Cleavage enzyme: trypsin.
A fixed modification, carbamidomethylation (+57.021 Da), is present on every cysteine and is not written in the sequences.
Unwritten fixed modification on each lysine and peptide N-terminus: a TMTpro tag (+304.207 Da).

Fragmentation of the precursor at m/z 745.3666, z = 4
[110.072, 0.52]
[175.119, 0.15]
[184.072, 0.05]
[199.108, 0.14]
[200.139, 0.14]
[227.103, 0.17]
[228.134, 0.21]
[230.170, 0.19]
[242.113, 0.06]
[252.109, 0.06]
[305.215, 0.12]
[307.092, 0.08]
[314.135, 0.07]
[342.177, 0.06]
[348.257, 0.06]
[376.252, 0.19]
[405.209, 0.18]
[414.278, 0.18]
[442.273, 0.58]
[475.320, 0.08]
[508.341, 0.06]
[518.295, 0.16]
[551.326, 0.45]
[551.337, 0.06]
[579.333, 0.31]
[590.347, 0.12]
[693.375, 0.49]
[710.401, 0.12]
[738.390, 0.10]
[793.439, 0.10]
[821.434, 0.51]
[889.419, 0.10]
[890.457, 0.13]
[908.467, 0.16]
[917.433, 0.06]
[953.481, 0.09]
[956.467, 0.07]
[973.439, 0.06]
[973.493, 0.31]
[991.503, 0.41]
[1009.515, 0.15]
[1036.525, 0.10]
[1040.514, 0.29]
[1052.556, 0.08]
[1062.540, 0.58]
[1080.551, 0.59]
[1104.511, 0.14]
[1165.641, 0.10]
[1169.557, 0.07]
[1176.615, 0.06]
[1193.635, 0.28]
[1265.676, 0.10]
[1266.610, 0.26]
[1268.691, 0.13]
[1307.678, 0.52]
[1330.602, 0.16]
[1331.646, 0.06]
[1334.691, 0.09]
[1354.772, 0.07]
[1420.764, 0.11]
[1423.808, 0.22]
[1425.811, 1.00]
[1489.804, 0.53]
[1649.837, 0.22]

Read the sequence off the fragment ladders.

With m/z 745.3666 and charge 4+, the precursor has a neutral mass of 2977.437 Da.

y ladder as read from the C-terminus, with water plus a proton (19.018) as the base:
y1 175.119: +156.101 = R
y3 405.209: +230.090 = possibly E + T, or M + V (order not shown)
y4 518.295: +113.086 = L/I
y ion 889.419: +371.124 = a gap, left open
y ion 1104.511: +215.092 = possibly N + T, or Q + S (order not shown)
y ion 1330.602: +226.091 = possibly E + P (order not shown)
Whole peptide (MH+) minus the last y ion: 1647.84 = a gap, left open

b series, N-terminal end first, starting from the mass of a proton (1.007):
b1 442.273: +441.266 = H with the terminal +304.21
b2 579.333: +137.060 = H
b3 693.375: +114.042 = N
b4 821.434: +128.059 = Q
b5 908.467: +87.033 = S
b6 1009.515: +101.048 = T
b7 1080.551: +71.036 = A
b8 1193.635: +113.084 = L/I
b9 1307.678: +114.043 = N
b10 1420.764: +113.086 = L/I

The complement of y 1330.602 lies 228.09 from b 1420.764: possibly M + P, or N + N (order not shown)

Partial sequence: HHNQSTALNL<gap 228.09><gap 226.091><gap 215.092><gap 371.124>L<gap 230.090>R. Any L could be I.

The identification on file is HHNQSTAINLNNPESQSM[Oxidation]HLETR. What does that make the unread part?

228.09 Da is NN, whose residues add up to 228.086.
226.091 Da is PE, whose residues add up to 226.095.
215.092 Da is SQ, whose residues add up to 215.091.
371.124 Da is SM[Oxidation]H, whose residues add up to 371.126.
230.090 Da is ET, whose residues add up to 230.090.
Whole peptide: calculated 2977.439 Da, measured 2977.437.

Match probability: 99%
Matched peaks:
y1+	175.12
y3+	405.21
y4+	518.30
y7+	889.42
y9+	1104.51
y11+	1330.60
b1+	442.27
b2+	579.33
b3+	693.38
b4+	821.43
b5+	908.47
b6+	1009.52
b7+	1080.55
b8+	1193.64
b9+	1307.68
b10+	1420.76
y6-CH4SO+	738.39
y8-CH4SO+	953.48
y9-CH4SO+	1040.51
y10-CH4SO+	1169.56
y11-CH4SO+	1266.61
b5-H2O+	890.46
b6-H2O+	991.50
b7-H2O+	1062.54
b8-NH3+	1176.62
a1+	414.28
a2+	551.34
a4+	793.44
a7+	1052.56
a8+	1165.64
int(PE-CO)	199.11
int(IN-CO)	200.14
int(PE)	227.10
int(IN)	228.13
int(HN)	252.11
int(PES)	314.14
int(NLN)	342.18
imm(H)	110.07
cleaved tag	305.22